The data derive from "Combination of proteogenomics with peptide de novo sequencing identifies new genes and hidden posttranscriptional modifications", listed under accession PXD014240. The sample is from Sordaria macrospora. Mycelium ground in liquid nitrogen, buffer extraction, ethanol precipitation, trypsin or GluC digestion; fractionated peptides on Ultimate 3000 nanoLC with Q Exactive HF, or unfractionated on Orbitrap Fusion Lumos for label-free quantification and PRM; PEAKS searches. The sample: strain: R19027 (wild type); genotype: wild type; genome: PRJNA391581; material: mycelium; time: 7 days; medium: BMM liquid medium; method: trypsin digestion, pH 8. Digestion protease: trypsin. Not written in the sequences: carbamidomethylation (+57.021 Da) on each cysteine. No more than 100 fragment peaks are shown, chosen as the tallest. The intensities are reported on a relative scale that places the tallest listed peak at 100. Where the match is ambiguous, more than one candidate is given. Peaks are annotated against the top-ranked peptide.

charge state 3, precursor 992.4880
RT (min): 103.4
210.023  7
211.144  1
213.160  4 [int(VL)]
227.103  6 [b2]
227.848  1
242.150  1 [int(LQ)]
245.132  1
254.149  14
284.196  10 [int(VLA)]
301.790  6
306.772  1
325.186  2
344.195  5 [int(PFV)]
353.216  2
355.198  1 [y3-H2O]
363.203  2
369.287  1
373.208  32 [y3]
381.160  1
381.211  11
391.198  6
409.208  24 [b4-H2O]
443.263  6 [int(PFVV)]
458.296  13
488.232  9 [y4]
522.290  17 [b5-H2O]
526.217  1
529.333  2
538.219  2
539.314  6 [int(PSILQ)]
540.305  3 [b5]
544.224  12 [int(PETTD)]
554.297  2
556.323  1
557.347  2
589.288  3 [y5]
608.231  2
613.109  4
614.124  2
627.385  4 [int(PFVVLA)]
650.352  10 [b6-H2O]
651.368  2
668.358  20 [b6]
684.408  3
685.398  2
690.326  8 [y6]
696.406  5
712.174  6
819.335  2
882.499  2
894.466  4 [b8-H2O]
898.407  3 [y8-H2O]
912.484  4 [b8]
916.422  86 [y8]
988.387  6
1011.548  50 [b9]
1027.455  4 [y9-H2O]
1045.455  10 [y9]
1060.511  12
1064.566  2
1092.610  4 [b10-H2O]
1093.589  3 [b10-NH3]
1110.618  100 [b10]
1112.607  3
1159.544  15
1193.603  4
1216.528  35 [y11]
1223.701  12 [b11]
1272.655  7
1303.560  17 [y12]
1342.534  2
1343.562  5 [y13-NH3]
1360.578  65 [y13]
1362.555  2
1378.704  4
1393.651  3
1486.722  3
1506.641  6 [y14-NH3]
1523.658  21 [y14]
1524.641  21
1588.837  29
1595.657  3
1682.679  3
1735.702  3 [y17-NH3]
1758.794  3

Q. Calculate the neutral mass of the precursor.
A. Neutral mass = 3 × (m/z − 1.00728) = 2974.442 Da.

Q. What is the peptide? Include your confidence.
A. EPSILQPFVVLASAYGSGNEPETTDPEK
Chance of being right: 0.99
Alternative assignments: nothing close

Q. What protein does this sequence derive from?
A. Glutamate synthase [NADH] (SMACR_02431, A0A8S8ZNE8), residues 179 to 206.

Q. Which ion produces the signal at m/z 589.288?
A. Peak at m/z 589.288, assigned y5: the last 5 residues (TDPEK), charge 1+.